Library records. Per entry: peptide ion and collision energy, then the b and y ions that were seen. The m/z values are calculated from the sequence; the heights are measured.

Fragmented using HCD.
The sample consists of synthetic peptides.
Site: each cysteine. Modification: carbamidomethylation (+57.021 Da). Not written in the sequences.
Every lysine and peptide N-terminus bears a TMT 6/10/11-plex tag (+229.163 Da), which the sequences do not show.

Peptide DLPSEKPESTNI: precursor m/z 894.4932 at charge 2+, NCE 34
    246.1448;30 = y2
    345.1971;999 = b1
    458.2812;500 = b2
    555.3340;40 = b3
    564.8369;300 = b6++
    613.3633;20 = b7++
    642.3660;30 = b4
    660.3199;80 = y6
    665.8562;20 = y10++
    677.8846;240 = b8++
    721.4006;100 = b9++
    771.4086;110 = b5
    771.9244;80 = b10++
    828.9459;170 = b11++
    1017.5778;60 = y7
    1128.6665;40 = b6
    1146.6204;10 = y8
    1233.6525;20 = y9
    1330.7052;140 = y10
    1443.7892;40 = y11

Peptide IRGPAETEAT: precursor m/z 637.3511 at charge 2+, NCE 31
    120.0655;70 = y1
    191.1026;80 = y2
    343.2543;20 = b1
    362.7370;30 = b5++
    427.2583;160 = b6++
    477.7821;110 = b7++
    499.3554;40 = b2
    542.3034;999 = b8++
    556.3768;20 = b3
    577.8220;669 = b9++
    718.3254;10 = y7
    724.4667;20 = b5
    775.3469;10 = y8
    853.5093;70 = b6
    931.4479;20 = y9
    954.5570;50 = b7
    1083.5996;130 = b8
    1154.6367;30 = b9

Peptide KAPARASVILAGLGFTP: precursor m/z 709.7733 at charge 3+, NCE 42
    116.0706;619 = y1
    217.1183;260 = y2
    491.8317;40 = b5++
    527.3503;20 = b6++
    570.8663;70 = b7++
    587.4281;90 = b1
    620.4005;270 = b8++
    658.4652;40 = b2
    676.9426;529 = b9++
    733.4846;450 = b10++
    755.5180;60 = b3
    769.0031;410 = b11++
    797.5139;999 = b12++
    854.0559;160 = b13++
    882.5667;290 = b14++
    956.1008;20 = b15++
    1239.7937;20 = b8
    1352.8778;20 = b9

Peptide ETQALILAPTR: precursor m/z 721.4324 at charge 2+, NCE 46
    175.1190;440 = y1
    276.1666;30 = y2
    359.2128;340 = b1
    373.2194;200 = y3
    444.2565;130 = y4
    460.2605;190 = b2
    557.3406;110 = y5
    588.3190;579 = b3
    659.3562;999 = b4
    670.4246;60 = y6
    772.4402;619 = b5
    783.5087;40 = y7
    854.5458;50 = y8
    885.5243;160 = b6
    982.6044;30 = y9
    998.6083;30 = b7
    1083.6521;70 = y10
    1267.7460;10 = b10

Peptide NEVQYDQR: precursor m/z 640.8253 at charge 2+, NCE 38
    175.1190;120 = y1
    303.1775;999 = y2
    344.2131;70 = b1
    473.2557;200 = b2
    572.3242;160 = b3
    581.2678;10 = y4
    700.3827;180 = b4
    709.3264;20 = y5
    808.3948;50 = y6
    863.4460;60 = b5
    937.4374;30 = y7
    978.4730;410 = b6

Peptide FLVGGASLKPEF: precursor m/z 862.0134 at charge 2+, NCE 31
    377.2386;70 = b1
    392.1816;20 = y3
    490.3227;100 = b2
    589.3911;90 = b3
    646.4125;30 = b4
    666.4262;300 = b9++
    703.4340;20 = b5
    749.4395;40 = y4
    774.4711;30 = b6
    779.4739;90 = b11++
    861.5032;170 = b7
    862.5236;999 = y5
    949.5556;20 = y6
    974.5872;20 = b8
    1077.6141;20 = y8
    1134.6356;80 = y9
    1233.7041;50 = y10
    1331.8451;10 = b9
    1346.7881;30 = y11

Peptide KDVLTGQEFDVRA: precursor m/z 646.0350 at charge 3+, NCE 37
    246.1561;40 = y2
    294.2177;30 = b1++
    345.2245;999 = y3
    351.7312;949 = b2++
    401.2654;220 = b3++
    457.8074;140 = b4++
    460.2514;20 = y4
    508.3312;70 = b5++
    536.8420;50 = b6++
    600.8713;100 = b7++
    607.3198;30 = y5
    665.3926;100 = b8++
    702.4550;40 = b2
    736.3624;20 = y6
    738.9268;10 = b9++
    796.4402;150 = b10++
    801.5234;20 = b3
    914.6075;20 = b4
    921.4424;40 = y8
    1022.4902;40 = y9
    1135.5742;20 = y10
    1234.6426;20 = y11